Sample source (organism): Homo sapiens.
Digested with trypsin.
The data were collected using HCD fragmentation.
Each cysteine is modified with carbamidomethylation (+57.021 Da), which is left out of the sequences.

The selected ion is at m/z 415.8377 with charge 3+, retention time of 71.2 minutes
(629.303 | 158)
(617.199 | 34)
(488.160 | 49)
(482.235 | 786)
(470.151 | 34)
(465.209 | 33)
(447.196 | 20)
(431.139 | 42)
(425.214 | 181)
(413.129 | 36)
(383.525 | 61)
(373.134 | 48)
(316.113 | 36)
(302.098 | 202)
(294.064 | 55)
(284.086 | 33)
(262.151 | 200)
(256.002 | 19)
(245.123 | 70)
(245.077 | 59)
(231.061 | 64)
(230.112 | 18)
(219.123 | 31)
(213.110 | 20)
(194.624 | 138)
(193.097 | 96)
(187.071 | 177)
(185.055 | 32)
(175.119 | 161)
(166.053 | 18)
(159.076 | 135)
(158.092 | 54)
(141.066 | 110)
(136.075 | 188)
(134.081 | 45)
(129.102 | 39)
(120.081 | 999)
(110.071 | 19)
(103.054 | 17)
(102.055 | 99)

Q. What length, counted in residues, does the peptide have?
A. Residues: 11.

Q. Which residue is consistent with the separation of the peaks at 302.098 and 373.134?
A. That is a gap of 71.036, so it matches alanine (A) (residue mass 71.037).

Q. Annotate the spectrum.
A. 175.119 = y1 +R | 262.151 = y2 +S | 425.214 = y3 +Y | 213.110 = y3²⁺ | 482.235 = y4 +G | 629.303 = y5 +F | 187.071 = b2 +AD | 302.098 = b3 +D | 373.134 = b4 +A | 488.160 = b5 +D | 617.199 = b6 +E | 158.092 = y1-NH3 | 245.123 = y2-NH3 | 465.209 = y4-NH3 | 284.086 = b3-H2O | 470.151 = b5-H2O | 159.076 = a2 | 231.061 = int. DD | 245.077 = int. DE | 316.113 = int. ADE | 431.139 = int. DADE | 102.055 = immonium E | 120.081 = immonium F | 136.075 = immonium Y

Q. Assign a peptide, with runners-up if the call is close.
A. ADDADEFGYSR
Confidence: almost certain, 99%
Could also be: none in contention

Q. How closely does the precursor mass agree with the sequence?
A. The m/z calculates to 415.8388, so the error is -2.6 ppm.